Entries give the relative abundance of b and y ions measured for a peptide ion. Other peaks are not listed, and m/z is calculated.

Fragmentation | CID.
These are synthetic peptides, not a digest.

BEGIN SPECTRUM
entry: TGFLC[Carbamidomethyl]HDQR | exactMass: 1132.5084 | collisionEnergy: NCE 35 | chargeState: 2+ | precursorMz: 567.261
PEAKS
{175.119, 4} y1
{278.135, 2} y4++
{303.178, 99} y2
{306.145, 17} b3
{358.151, 5} y5++
{358.663, 5} b6++
{414.693, 10} y6++
{416.176, 2} b7++
{418.204, 8} y3
{419.229, 6} b4
{480.206, 2} b8++
{488.227, 18} y7++
{516.738, 10} y8++
{555.263, 32} y4
{579.260, 3} b5
{715.294, 38} y5
{716.318, 17} b6
{828.378, 15} y6
{831.345, 100} b7
{959.404, 3} b8
{975.447, 2} y7
END SPECTRUM

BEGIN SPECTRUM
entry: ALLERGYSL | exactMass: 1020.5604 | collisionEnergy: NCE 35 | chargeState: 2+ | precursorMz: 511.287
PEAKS
{185.128, 26} b2
{219.134, 48} y2
{292.182, 1} b5++
{298.164, 10} y5++
{298.213, 10} b3
{362.685, 1} y6++
{382.197, 3} y3
{402.224, 2} b7++
{419.227, 83} y7++
{427.255, 5} b4
{439.219, 5} y4
{445.740, 37} b8++
{475.769, 9} y8++
{583.356, 17} b5
{595.320, 15} y5
{640.378, 6} b6
{724.362, 46} y6
{803.441, 93} b7
{837.446, 100} y7
{890.473, 41} b8
{950.531, 1} y8
END SPECTRUM

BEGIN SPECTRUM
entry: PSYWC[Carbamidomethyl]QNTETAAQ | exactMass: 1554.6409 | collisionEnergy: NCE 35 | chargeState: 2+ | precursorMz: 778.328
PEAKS
{218.114, 2} y2
{289.151, 5} y3
{348.155, 5} b3
{390.198, 22} y4
{519.241, 16} y5
{534.235, 32} b4
{620.289, 27} y6
{694.265, 29} b5
{734.332, 54} y7
{822.324, 34} b6
{862.390, 26} y8
{936.367, 23} b7
{1022.421, 40} y9
{1037.415, 23} b8
{1166.457, 63} b9
{1208.500, 10} y10
{1267.505, 23} b10
{1338.542, 67} b11
{1371.563, 1} y11
{1409.579, 100} b12
END SPECTRUM